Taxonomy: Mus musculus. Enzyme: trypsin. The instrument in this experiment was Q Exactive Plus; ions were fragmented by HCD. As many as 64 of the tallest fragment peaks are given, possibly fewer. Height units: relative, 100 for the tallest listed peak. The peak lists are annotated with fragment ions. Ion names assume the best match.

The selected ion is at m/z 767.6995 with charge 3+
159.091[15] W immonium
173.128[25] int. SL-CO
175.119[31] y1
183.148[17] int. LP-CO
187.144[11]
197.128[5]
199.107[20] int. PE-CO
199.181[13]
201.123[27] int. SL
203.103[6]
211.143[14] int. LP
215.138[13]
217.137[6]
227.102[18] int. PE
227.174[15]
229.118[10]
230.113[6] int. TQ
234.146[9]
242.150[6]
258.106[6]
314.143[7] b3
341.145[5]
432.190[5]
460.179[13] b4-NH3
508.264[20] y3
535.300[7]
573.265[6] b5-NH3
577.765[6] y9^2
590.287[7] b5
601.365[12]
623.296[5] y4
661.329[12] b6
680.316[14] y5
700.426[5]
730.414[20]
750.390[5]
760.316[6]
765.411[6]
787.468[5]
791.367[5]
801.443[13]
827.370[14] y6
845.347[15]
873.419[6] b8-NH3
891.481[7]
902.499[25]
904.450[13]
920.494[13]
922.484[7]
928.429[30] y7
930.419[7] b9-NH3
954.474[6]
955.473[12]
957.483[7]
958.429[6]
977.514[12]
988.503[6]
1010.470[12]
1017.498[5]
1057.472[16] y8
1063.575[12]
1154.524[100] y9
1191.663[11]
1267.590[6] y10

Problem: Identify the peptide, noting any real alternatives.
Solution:
- QNAYIATQGSLPETFGDFWR (99%)

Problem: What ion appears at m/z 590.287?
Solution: m/z 590.287: b5, the first 5 residues (QNAYI), charge 1+.